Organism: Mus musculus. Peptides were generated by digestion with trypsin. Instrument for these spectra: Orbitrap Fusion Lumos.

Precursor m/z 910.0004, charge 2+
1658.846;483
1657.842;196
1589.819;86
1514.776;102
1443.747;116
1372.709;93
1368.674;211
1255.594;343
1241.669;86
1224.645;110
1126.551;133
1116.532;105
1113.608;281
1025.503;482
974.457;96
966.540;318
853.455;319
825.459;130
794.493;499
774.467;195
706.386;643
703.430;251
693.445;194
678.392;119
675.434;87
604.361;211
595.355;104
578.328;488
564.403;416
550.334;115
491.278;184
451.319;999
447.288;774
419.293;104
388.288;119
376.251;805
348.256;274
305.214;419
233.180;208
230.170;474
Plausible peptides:
- [TMTpro]-AAMQFGDTEIK[TMTpro] | 0.99
Mods: a TMTpro tag on the N-terminus and a TMTpro tag on K11 | Monoisotopic mass: 1817.9843 Da | Intensity explained: 75% | Bond coverage: 9 of 10 | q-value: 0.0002 | Measured neutral mass: 1817.986 Da | Residues whose order the peaks leave open: G6-D7
Fragment ions:
1658.846;483 <?>
1657.842;196 <?>
1589.819;86 <?>
1514.776;102 <?>
1443.747;116 <y10>
1372.709;93 <y9>
1368.674;211 <b10>
1255.594;343 <b9>
1241.669;86 <y8>
1224.645;110 <y8-NH3>
1126.551;133 <b8>
1116.532;105 <?>
1113.608;281 <y7>
1025.503;482 <b7>
974.457;96 <?>
966.540;318 <y6>
853.455;319 <b5>
825.459;130 <a5>
794.493;499 <y4>
774.467;195 <?>
706.386;643 <b4>
703.430;251 <?>
693.445;194 <y3>
678.392;119 <a4>
675.434;87 <y3-H2O>
604.361;211 <?>
595.355;104 <?>
578.328;488 <b3>
564.403;416 <y2>
550.334;115 <a3>
491.278;184 <?>
451.319;999 <y1>
447.288;774 <b2>
419.293;104 <a2>
388.288;119 <?>
376.251;805 <b1>
348.256;274 <a1>
305.214;419 <tag ion>
233.180;208 <?>
230.170;474 <?>